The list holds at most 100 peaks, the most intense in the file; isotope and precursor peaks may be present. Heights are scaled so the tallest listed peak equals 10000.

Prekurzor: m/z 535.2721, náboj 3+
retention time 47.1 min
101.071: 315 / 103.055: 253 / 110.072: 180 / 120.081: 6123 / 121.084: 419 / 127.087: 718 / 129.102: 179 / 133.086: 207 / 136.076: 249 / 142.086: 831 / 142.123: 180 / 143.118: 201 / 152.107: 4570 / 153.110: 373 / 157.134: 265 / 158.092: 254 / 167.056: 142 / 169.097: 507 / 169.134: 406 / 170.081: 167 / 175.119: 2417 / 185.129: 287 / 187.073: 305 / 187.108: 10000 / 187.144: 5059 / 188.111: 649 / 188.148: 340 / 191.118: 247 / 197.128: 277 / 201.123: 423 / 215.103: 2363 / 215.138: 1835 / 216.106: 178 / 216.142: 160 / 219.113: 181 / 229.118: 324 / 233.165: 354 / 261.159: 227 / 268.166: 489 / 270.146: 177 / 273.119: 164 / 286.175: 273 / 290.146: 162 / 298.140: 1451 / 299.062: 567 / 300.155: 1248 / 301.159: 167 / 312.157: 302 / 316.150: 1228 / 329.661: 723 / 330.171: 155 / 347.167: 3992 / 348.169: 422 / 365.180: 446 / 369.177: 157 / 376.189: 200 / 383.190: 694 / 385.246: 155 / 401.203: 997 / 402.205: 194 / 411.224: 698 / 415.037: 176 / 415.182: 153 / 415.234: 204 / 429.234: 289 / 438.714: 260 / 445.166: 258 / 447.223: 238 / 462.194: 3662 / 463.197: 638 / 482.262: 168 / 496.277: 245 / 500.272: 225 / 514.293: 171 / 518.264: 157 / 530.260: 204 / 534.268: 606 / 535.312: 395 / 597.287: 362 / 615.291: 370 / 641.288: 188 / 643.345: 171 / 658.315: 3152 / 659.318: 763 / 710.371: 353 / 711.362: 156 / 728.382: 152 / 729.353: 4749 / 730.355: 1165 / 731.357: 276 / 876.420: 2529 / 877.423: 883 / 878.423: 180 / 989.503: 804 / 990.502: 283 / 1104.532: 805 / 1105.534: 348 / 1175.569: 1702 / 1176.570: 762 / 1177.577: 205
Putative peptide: DVTIADLFAK[+68.0262]DGDR, probability 99%
Chemical formula: C70H110N18O25
Calculated monoisotopic mass: 1602.7890 Da
Matched intensity: 84%
Cleavages seen: 12 of 13
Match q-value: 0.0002
Protein's organism: Escherichia coli
Precursor neutral mass: 1602.794 Da
Explained peaks: y(1) at 175.119, y(2) at 290.146, y(3) at 347.167, y(4) at 462.194, y(5) at 658.315, y(5)²⁺ at 329.661, y(6) at 729.353, y(6)²⁺ at 365.180, y(7) at 876.420, y(7)²⁺ at 438.714, y(8) at 989.503, y(9) at 1104.532, y(10) at 1175.569, b(2) at 215.103, b(3) at 316.150, b(4) at 429.234, b(5) at 500.272, b(7) at 728.382, y(1)-NH3 at 158.092, y(2)-NH3 at 273.119, y(4)-NH3 at 445.166, y(5)-NH3 at 641.288, b(3)-H2O at 298.140, b(4)-H2O at 411.224, b(5)-H2O at 482.262, b(6)-H2O at 597.287, b(7)-H2O at 710.371, a(2) at 187.108, IA-CO internal at 157.134, IA internal at 185.129, TI-CO internal at 187.144, FA-CO internal at 191.118, TI-H2O internal at 197.128, VT internal at 201.123, TI internal at 215.138, FA internal at 219.113, DL internal at 229.118, LF-CO internal at 233.165, LF internal at 261.159, AK[+68.0262] internal at 268.166, TIA internal at 286.175, IAD internal at 300.155, K[+68.0262]D internal at 312.157, K[+68.0262]DG internal at 369.177, DLF internal at 376.189, AK[+68.0262]D internal at 383.190, VTIA internal at 385.246, TIAD internal at 401.203, FAK[+68.0262] internal at 415.234, ADLF internal at 447.223, FAK[+68.0262]D internal at 530.260, imm F at 120.081, imm F isotope at 121.084, a(2) isotope at 188.111, TI-CO internal isotope at 188.148, b(2) isotope at 216.106, TI internal isotope at 216.142, IAD internal isotope at 301.159, y(3) isotope at 348.169, TIAD internal isotope at 402.205, y(4) isotope at 463.197, y(5) isotope at 659.318, y(6) isotope at 730.355, y(6) 2nd isotope at 731.357, y(7) isotope at 877.423, y(7) 2nd isotope at 878.423, y(8) isotope at 990.502, y(9) isotope at 1105.534, y(10) isotope at 1176.570, y(10) 2nd isotope at 1177.577

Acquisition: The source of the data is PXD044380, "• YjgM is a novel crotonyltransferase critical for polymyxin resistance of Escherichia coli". Biological source: Escherichia coli. The peptides result from digestion with trypsin. Instrument and fragmentation method: Q Exactive, HCD.